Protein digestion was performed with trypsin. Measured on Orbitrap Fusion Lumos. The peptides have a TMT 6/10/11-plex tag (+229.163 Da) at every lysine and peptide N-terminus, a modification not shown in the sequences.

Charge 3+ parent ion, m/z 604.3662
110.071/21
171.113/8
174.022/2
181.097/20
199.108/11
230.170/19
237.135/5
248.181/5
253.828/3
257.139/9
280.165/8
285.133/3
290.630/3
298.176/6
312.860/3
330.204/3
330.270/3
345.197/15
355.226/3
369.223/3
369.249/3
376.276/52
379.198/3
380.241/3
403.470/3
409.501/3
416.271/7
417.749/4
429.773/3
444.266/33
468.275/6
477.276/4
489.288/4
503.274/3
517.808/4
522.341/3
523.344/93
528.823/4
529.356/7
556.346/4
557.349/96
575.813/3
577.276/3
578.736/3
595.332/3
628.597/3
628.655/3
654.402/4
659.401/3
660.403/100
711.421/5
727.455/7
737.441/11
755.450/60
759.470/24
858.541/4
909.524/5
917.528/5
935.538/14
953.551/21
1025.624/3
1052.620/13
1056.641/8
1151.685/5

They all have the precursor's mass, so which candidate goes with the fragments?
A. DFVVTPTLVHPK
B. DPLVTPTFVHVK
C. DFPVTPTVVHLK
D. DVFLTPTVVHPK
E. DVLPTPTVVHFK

Best fit: E
Series b and y, matched ions: 4 for A, 9 for B, 3 for C, 4 for D and 17 for E.

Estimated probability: 99%
Matched peaks:
immonium H: 110.071
PT-CO internal: 171.113
PT-H2O internal: 181.097
PT internal: 199.108
whole tag: 230.170
VH internal: 237.135
HF-CO internal: 257.139
PTV-H2O internal: 280.165
HF internal: 285.133
PTV internal: 298.176
b_1: 345.197
y_1: 376.276
y_4²⁺: 380.241
a_2: 416.271
y_5²⁺: 429.773
b_2: 444.266
y_2: 523.344
y_7²⁺: 528.823
a_3: 529.356
b_3: 557.349
b_4: 654.402
y_3: 660.403
a_5: 727.455
b_5-H2O: 737.441
b_5: 755.450
y_4: 759.470
y_5: 858.541
b_7-H2O: 935.538
b_7: 953.551
b_8: 1052.620
y_7: 1056.641
b_9: 1151.685